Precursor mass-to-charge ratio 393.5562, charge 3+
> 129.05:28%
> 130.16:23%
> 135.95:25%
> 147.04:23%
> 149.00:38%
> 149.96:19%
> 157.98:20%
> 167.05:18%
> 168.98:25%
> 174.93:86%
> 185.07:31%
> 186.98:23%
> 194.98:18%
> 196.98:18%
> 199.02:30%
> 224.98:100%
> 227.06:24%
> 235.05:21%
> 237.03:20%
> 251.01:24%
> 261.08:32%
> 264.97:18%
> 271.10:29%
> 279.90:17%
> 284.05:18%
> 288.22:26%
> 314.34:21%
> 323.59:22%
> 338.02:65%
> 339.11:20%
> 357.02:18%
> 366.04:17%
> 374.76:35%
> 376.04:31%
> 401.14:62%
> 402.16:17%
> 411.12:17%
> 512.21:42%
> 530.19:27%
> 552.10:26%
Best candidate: SHLVDPEILR
Confidence: near certain
Modified residues: none; Molecular formula: C52H87N15O16; Theoretical neutral mass: 1177.6455 Da; Precursor error: +1.1 ppm; Explained intensity: 38%; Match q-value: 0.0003; From protein: Inactive tyrosine-protein kinase PEAK1 (PEAK1, Q9H792); Position in protein: 1563-1572; Taxon: Homo sapiens; Measured neutral mass: 1177.647 Da; Residues the ladder does not order: S1-H2, V4-D5
Assignments: 157.98 y1-17; 174.93 y1; 196.98 a2; 224.98 b2; 314.34 y5^2+; 338.02 b3; 401.14 y3; 402.16 y3 isotope; 530.19 y4; 552.10 b5

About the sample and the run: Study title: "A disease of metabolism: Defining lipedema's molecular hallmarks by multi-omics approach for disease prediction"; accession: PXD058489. Sampled organism(s): Homo sapiens. The protease here was trypsin. Measurements were performed with Orbitrap Fusion Lumos as the instrument. Fragment masses are of low resolution, good to about 0.5 m/z.